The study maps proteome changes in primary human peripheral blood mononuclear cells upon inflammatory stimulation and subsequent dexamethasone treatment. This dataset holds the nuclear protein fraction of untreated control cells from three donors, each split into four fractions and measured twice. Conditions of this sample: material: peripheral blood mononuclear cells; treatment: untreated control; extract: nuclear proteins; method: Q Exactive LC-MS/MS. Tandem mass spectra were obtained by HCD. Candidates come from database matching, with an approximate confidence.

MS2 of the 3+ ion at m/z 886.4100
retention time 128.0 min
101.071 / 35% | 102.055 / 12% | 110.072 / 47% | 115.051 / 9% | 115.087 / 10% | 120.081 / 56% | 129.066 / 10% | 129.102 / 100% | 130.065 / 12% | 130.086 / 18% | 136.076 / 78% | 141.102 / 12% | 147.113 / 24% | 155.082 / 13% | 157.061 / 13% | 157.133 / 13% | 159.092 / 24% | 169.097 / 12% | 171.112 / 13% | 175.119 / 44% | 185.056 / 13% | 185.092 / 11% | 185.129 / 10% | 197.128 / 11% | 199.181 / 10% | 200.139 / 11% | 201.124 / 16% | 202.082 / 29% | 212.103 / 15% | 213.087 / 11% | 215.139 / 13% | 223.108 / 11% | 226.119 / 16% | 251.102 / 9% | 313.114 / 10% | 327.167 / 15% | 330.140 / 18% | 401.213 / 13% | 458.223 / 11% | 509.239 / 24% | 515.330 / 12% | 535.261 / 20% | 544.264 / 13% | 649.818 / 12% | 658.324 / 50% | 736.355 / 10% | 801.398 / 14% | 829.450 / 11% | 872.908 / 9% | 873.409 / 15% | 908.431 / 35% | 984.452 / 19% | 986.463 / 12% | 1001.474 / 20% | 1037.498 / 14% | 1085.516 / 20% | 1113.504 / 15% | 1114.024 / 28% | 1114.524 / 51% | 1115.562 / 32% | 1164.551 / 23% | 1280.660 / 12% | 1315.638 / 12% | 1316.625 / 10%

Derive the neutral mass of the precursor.
(m/z − 1.00728) × 3 = 2656.208 Da.

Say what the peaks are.
y1+ 175.119 | y4+ 515.330 | y10+ 1315.638 | y10++ 658.324 | y11++ 736.355 | y14++ 872.908 | y15++ 908.431 | y16++ 1001.474 | y18++ 1085.516 | y19++ 1114.024 | y20++ 1164.551 | b2+ 202.082 | b3+ 330.140 | b2-NH3+ 185.056 | b3-NH3+ 313.114 | int GPA 226.119 | int TGPA 327.167 | immonium Q 101.071 | immonium E 102.055 | immonium Y 136.076 | immonium W 159.092 | y14++ isotope 873.409 | y19++ isotope 1114.524

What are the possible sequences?
SNQTGPAWAGSERDYTYEELLNR
Assignment confidence: confident

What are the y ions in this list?
y1, y4, y10, y11, y14, y15, y16, y18, y19 and y20.